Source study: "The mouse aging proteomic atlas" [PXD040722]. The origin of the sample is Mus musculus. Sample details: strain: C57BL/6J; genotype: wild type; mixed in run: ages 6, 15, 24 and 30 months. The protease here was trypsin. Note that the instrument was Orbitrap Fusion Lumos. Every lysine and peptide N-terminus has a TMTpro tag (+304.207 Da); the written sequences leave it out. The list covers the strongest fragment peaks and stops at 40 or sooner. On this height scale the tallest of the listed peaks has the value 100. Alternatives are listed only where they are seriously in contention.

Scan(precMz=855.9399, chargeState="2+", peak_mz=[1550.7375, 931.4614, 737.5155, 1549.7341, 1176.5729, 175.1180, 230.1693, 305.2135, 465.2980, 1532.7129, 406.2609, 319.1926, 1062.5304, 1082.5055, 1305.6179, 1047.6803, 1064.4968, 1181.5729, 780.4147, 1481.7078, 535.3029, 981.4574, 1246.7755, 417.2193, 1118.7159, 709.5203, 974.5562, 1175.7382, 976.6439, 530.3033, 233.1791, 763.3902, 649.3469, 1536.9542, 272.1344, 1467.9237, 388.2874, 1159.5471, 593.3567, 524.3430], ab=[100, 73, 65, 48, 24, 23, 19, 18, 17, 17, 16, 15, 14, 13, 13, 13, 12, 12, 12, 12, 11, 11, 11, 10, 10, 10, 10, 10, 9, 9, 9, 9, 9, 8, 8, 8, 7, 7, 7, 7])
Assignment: TENGGW[+31.9898]TVIQNR
Confidence: fairly high, 90%
Mods: dioxidation on W6
Formula: C66[13C]7H116N20[15N]2O25
Monoisotopic mass: 1709.8658 Da
Explained intensity: 41%
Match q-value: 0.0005
Source protein: Fibrinogen beta chain (Fgb, Q8K0E8)
Taxon: Mus musculus
Residues the ladder does not order: Q10-N11
Identified fragments: y1 = 175.12, y2-NH3 = 272.13, tag ion = 305.21, b1 = 406.26, y3 = 417.22, y4 = 530.30, b2 = 535.30, b3 = 649.35, b5 = 763.39, y7-NH3 = 931.46, b6 = 981.46, y9 = 1062.53, b7-H2O = 1064.50, b7 = 1082.51, y10-NH3 = 1159.55, y10 = 1176.57, b8 = 1181.57, y11 = 1305.62